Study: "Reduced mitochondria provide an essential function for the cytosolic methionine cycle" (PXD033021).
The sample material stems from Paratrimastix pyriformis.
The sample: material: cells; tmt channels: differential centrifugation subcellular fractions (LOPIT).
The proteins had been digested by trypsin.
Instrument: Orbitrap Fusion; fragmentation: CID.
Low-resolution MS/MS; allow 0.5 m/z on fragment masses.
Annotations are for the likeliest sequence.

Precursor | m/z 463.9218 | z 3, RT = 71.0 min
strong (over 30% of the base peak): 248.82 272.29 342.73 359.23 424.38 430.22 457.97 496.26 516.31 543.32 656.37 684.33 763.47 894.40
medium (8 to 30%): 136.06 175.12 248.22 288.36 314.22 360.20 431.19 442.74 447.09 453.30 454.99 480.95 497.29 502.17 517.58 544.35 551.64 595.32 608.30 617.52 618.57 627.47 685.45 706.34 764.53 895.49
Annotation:
175.12 y1
359.23 y3
496.26 y4
248.82 y4^2
627.47 y5
314.22 y5^2
684.33 y6
342.73 y6^2
424.38 y7^2
480.95 y8^2
430.22 b2
543.32 b3
272.29 b3^2
706.34 b4
763.47 b5
894.40 b6
516.31 b7^2
551.64 b8^2
608.30 b9^2
457.97 precursor-H2O^3
136.06 immonium Y
360.20 y3 13C
431.19 b2 13C
497.29 y4 13C
544.35 b3 13C
685.45 y6 13C
764.53 b5 13C
895.49 b6 13C
Best candidate: [+229.1629]-AELYGMHAIR
Est. probability: 99%
Theoretical neutral mass: 1388.7437 Da | Error: -0.1 ppm | Explained intensity: 84% | Protein: Uncharacterized protein (PAPYR_799, A0ABQ8UUH3) | Protein's organism: Paratrimastix pyriformis | Observed mass: 1388.744 Da